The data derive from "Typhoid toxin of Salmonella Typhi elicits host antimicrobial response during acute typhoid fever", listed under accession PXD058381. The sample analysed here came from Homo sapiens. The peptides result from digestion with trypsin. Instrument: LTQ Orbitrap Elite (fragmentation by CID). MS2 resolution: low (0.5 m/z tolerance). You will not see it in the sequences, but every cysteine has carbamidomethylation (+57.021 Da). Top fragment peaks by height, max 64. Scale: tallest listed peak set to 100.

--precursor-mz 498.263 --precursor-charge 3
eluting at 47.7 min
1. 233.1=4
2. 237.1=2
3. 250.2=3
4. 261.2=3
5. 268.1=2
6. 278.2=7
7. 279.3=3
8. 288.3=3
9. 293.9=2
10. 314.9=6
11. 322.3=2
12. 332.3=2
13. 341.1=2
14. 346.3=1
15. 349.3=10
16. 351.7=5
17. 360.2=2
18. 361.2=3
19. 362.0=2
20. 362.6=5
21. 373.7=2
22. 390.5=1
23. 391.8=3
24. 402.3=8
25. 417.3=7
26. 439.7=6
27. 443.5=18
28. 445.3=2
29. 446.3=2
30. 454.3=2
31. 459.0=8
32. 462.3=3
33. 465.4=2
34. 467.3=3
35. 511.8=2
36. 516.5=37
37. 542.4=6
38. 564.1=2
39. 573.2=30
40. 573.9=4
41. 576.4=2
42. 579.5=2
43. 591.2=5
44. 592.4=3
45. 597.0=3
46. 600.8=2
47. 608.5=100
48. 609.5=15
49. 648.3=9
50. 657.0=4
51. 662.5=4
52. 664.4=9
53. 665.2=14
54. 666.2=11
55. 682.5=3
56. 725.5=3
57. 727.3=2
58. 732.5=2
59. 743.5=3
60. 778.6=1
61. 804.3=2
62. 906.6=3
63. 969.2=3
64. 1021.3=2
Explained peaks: 288.3 is y2 +LR, 351.7 is y6^2+, 402.3 is y7^2+ +T, 459.0 is y8^2+ +L, 516.5 is y9^2+ +D, 573.2 is y10^2+ +L, 608.5 is y11^2+ +A, 665.2 is y12^2+ +N, 278.2 is b2 +YN, 349.3 is b3 +A, 462.3 is b4 +L, 250.2 is a2
Putative IDs:
1) YNALDLTNN(+0.98)GKLR - 60%
2) YNALDLTN(+0.98)NGKLR - 40%
The doubt is over which residue is modified.